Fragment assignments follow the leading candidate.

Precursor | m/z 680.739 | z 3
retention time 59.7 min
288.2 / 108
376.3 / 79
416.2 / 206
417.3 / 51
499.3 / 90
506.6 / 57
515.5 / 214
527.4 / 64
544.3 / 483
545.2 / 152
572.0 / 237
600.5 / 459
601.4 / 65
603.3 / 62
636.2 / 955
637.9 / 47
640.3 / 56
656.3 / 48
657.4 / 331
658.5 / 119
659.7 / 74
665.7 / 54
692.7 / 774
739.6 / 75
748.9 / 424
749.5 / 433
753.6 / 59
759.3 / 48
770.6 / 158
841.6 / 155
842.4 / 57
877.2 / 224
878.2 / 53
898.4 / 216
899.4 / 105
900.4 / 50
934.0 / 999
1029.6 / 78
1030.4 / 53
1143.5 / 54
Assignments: 288.2 y2 +LR, 416.2 y3 +Q, 544.3 y4 +Q, 657.4 y5 +L, 841.6 y7 +AL, 898.4 y8 +G, 499.3 b3 +(+229.16)-VGI, 1029.6 b8, 515.5 b8^2, 572.0 b9^2 +I, 600.5 b10^2 +G, 636.2 b11^2 +A, 692.7 b12^2 +L, 748.9 b13^2 +L, 877.2 b15^2 +QQ, 934.0 b16^2 +L, 527.4 y4-NH3, 640.3 y5-NH3, 417.3 y3 iso1, 545.2 y4 iso1, 658.5 y5 iso1, 842.4 y7 iso1, 899.4 y8 iso1, 1030.4 b8 iso1
Rank 1: (+229.16)-VGISSGK(+42.01)EIGALLQQLR, probability 90%
Molecular formula: C87[13C]4H159N24[15N]O27
Monoisotopic mass: 2039.1942 Da
Matched intensity: 82%
Cleavages seen: 10 of 16
Protein match: CCA tRNA nucleotidyltransferase 1, mitochondrial (TRNT1, Q96Q11)
Position in protein: 396-412
Organism: Homo sapiens
Residues whose order the peaks leave open: V1-I3, S4-E8

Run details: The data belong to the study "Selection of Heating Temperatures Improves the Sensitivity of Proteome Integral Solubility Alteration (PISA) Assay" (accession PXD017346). The sample was obtained from Homo sapiens. Sample details: material: cell line lysate. Digested with trypsin. Run on Orbitrap Fusion, fragmented with CID. The fragment scans are low resolution (about ±0.5 m/z).